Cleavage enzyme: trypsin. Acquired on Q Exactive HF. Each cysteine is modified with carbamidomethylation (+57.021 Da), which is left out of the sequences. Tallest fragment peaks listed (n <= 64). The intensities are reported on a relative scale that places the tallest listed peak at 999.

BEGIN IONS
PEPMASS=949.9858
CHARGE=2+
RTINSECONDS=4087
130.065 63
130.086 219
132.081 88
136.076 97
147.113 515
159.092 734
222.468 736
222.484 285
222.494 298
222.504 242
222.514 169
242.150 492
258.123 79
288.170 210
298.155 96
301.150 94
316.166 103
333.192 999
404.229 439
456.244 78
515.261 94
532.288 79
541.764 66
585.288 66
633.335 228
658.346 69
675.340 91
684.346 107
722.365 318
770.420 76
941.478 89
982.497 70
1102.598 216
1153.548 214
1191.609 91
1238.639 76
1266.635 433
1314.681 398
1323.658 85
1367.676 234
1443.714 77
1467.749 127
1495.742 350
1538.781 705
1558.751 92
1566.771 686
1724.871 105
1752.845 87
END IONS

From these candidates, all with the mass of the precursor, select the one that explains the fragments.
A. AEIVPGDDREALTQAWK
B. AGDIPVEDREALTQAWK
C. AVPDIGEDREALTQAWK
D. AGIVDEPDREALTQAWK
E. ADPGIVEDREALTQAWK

Choose D, AGIVDEPDREALTQAWK. b and y ions matched in the spectrum: 14 for A, 14 for B, 14 for C, 21 for D and 14 for E.

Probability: 99%
Assignments: 333.192 -> y2; 159.092 -> immonium W; 1538.781 -> a15; 1566.771 -> b15; 147.113 -> y1; 242.150 -> b3; 404.229 -> y3; 1266.635 -> b12; 1314.681 -> y11; 1495.742 -> b14; 722.365 -> y12++; 1367.676 -> b13; 633.335 -> y5; 130.086 -> y1-NH3; 1102.598 -> y9; 1153.548 -> b11; 1467.749 -> a14; 684.346 -> b13++; 316.166 -> y2-NH3; 515.261 -> y4-NH3; 301.150 -> internal-TQA; 1558.751 -> y13; 675.340 -> b13-H2O++; 941.478 -> precursor-NH3++; 1752.845 -> b16; 532.288 -> y4; 258.123 -> internal-AW; 456.244 -> b5; 1443.714 -> y12; 1238.639 -> a12; 541.764 -> b10++; 585.288 -> b6